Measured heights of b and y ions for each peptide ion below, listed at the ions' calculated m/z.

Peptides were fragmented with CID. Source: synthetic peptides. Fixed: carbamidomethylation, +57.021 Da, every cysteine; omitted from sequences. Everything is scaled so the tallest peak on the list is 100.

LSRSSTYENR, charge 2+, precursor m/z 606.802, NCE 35
<pre>
175.119/3 [y1];
201.123/1 [b2];
266.148/1 [b5 2+];
289.162/66 [y2];
357.224/11 [b3];
398.203/1 [b7 2+];
418.204/3 [y3];
428.693/1 [y7 2+];
444.257/3 [b4];
462.725/1 [b8 2+];
506.744/5 [y8 2+];
519.746/1 [b9 2+];
531.289/3 [b5];
550.260/5 [y9 2+];
581.268/8 [y4];
632.336/4 [b6];
682.315/7 [y5];
769.348/13 [y6];
795.400/16 [b7];
856.380/38 [y7];
924.442/100 [b8];
1012.481/1 [y8];
1038.485/17 [b9];
1099.513/1 [y9]
</pre>

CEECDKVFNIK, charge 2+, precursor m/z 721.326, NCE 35
<pre>
260.197/26 [y2];
290.081/23 [b2];
310.692/2 [y5 2+];
374.240/30 [y3];
374.739/7 [y6 2+];
419.123/39 [b3];
432.253/6 [y7 2+];
512.268/6 [y8 2+];
521.308/100 [y4];
576.790/43 [y9 2+];
579.154/19 [b4];
591.731/18 [b9 2+];
620.377/50 [y5];
641.311/31 [y10 2+];
648.273/18 [b10 2+];
694.181/46 [b5];
748.472/46 [y6];
822.276/18 [b6];
863.499/29 [y7];
921.344/55 [b7];
1023.529/71 [y8];
1068.412/31 [b8];
1152.572/56 [y9];
1182.455/35 [b9];
1281.614/2 [y10];
1295.539/49 [b10]
</pre>

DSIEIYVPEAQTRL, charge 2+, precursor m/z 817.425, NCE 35
<pre>
288.203/2 [y2];
316.150/2 [b3];
389.251/6 [y3];
445.193/16 [b4];
457.259/3 [y8 2+];
517.309/7 [y4];
558.277/23 [b5];
588.346/100 [y5];
595.332/1 [y10 2+];
659.854/4 [y11 2+];
716.396/3 [y12 2+];
717.389/3 [y6];
721.340/45 [b6];
751.878/14 [b13 2+];
759.912/2 [y13 2+];
814.442/1 [y7];
820.409/3 [b7];
913.510/68 [y8];
917.461/2 [b8];
1046.504/3 [b9];
1076.573/79 [y9];
1117.541/5 [b10];
1189.658/16 [y10];
1245.600/4 [b11];
1318.700/4 [y11];
1346.647/2 [b12];
1431.784/1 [y12]
</pre>

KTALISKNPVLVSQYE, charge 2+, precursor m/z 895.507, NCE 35
<pre>
301.187/1 [b3];
311.124/15 [y2];
414.271/2 [b4];
439.182/2 [y3];
477.293/1 [b9 2+];
526.214/17 [y4];
527.355/16 [b5];
583.369/2 [b11 2+];
614.387/4 [b6];
625.283/8 [y5];
632.333/1 [y11 2+];
632.903/11 [b12 2+];
676.419/2 [b13 2+];
688.875/1 [y12 2+];
738.367/16 [y6];
740.448/29 [b14 2+];
742.482/14 [b7];
745.417/1 [y13 2+];
821.980/50 [b15 2+];
831.459/4 [y15 2+];
837.435/2 [y7];
856.525/9 [b8];
934.488/15 [y8];
953.578/4 [b9];
1048.531/5 [y9];
1052.646/25 [b10];
1165.730/30 [b11];
1176.626/4 [y10];
1263.658/20 [y11];
1264.799/100 [b12];
1351.831/11 [b13];
1376.742/6 [y12];
1479.889/2 [b14];
1489.826/2 [y13];
1560.863/2 [y14];
1642.953/1 [b15];
1661.911/2 [y15]
</pre>